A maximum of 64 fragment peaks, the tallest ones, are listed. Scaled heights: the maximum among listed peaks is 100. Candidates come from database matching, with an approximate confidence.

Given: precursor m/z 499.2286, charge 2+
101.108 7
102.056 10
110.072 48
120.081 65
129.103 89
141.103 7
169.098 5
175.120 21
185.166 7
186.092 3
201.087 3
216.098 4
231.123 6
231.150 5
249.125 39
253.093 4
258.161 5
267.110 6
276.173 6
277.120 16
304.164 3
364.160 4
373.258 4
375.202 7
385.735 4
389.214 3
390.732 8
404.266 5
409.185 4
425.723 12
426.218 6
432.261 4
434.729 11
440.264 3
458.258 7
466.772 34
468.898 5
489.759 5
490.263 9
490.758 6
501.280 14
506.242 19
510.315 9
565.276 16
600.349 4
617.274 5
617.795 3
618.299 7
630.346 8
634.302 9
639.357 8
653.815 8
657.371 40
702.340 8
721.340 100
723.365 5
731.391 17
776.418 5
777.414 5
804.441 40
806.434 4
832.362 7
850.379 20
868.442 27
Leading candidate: FESQMAER (prob. 0.99)
Molecular formula: C41H64N12O15S
Calculated monoisotopic mass: 996.4335 Da
Share of listed intensity explained: 36%
Cleavages seen: 7 of 7
Protein: Lysine--tRNA ligase (lysS, A0A8S0W1U6)
Stretches of unproven order: none
Annotated peaks: {"175.120": "y1", "304.164": "y2", "375.202": "y3", "506.242": "y4", "634.302": "y5", "721.340": "y6", "850.379": "y7", "277.120": "b2", "617.274": "y5-17", "832.362": "y7-18", "249.125": "a2", "102.056": "E immonium", "120.081": "F immonium"}

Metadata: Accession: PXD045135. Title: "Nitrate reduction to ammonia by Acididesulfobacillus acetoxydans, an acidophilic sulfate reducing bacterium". The origin of the sample is Acididesulfobacillus acetoxydans. Sample conditions: strain: DSM 29876; material: cells; medium: anoxic basal medium with glycerol and yeast extract; time: mid-exponential phase; treatment: sulfate as electron acceptor (20 mM sulfate). The protease used was trypsin. Mass spectrometer: Orbitrap Exploris 480. Fragmentation method: HCD.